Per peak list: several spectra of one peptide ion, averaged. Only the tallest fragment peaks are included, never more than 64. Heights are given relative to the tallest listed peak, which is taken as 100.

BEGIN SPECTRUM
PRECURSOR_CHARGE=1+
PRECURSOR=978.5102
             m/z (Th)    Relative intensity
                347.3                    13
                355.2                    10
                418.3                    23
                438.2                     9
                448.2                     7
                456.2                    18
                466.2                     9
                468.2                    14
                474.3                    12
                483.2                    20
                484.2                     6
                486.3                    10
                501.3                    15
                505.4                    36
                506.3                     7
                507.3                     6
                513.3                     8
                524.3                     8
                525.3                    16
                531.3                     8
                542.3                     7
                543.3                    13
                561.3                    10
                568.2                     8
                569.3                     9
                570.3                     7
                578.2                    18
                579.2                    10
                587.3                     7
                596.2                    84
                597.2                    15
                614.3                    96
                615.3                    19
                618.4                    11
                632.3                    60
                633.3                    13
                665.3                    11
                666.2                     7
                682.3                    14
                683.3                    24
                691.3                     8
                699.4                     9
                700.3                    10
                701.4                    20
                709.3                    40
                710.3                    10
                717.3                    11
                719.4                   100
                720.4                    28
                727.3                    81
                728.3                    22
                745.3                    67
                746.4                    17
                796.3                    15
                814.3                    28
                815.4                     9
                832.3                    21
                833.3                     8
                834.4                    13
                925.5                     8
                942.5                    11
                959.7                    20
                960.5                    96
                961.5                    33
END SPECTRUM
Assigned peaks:
347.3	y_3
418.3	y_4
505.4	y_5
618.4	y_6
719.4	y_7
834.4	y_8
474.3	b_5
561.3	b_6
632.3	b_7
745.3	b_8
832.3	b_9
701.4	y_7-H2O
456.2	b_5-H2O
543.3	b_6-H2O
614.3	b_7-H2O
727.3	b_8-H2O
814.3	b_9-H2O
717.3	a_8
960.5	precursor-H2O
506.3	y_5 M+1
615.3	b_7-H2O M+1
633.3	b_7 M+1
720.4	y_7 M+1
728.3	b_8-H2O M+1
746.4	b_8 M+1
815.4	b_9-H2O M+1
833.3	b_9 M+1
Best candidate: SGDTLSAISK
How sure: 99%
Modified residues: none
Chemical formula: C40H71N11O17
Theoretical neutral mass: 977.5029 Da
Source protein: Potassium binding protein Kbp (kbp, P0ADE6)
Protein's organism: Escherichia coli
Order not shown by the fragments: S1-G2

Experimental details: The sample derives from Escherichia coli. Precursor fragmentation: CID. The fragment scans are low resolution (about ±0.5 m/z).